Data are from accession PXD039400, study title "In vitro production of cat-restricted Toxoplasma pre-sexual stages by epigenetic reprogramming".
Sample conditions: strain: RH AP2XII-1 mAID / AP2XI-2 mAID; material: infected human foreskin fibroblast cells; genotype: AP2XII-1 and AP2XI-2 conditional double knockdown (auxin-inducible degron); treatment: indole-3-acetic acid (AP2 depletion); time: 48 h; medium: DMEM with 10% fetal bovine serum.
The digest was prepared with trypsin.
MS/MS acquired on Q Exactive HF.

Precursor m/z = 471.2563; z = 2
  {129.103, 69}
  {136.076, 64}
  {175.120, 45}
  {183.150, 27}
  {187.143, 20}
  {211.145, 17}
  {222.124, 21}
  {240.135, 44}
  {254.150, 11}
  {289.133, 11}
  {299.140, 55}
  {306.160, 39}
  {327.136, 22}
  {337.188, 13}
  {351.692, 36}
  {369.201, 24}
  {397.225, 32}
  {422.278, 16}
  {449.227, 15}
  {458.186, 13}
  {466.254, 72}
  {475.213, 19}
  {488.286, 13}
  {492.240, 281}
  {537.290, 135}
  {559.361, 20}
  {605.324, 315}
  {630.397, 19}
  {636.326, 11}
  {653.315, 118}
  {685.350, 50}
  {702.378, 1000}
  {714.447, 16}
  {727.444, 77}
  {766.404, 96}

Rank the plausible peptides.
(pyro)-QKPLWMR (secure, 99%)

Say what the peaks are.
175.12 y1 | 183.15 internal-PL-CO | 211.15 internal-PL | 222.12 b2-H2O | 240.14 b2 | 289.13 y2-NH3 | 306.16 y2 | 337.19 b3 | 351.69 y5²⁺ | 397.23 internal-PLW | 475.21 y3-NH3 | 492.24 y3 | 605.32 y4 | 685.35 y5-NH3 | 702.38 y5

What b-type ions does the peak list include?
b2 and b3.

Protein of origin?
Heat shock protein 90 (BN1205_082150, A0A0F7V6Y1, Toxoplasma gondii), residues 270 to 276.

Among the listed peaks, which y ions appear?
y1, y2, y3, y4 and y5.

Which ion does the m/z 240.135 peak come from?
It is b2 at m/z 240.135: the first 2 residues (QK), charge 1+.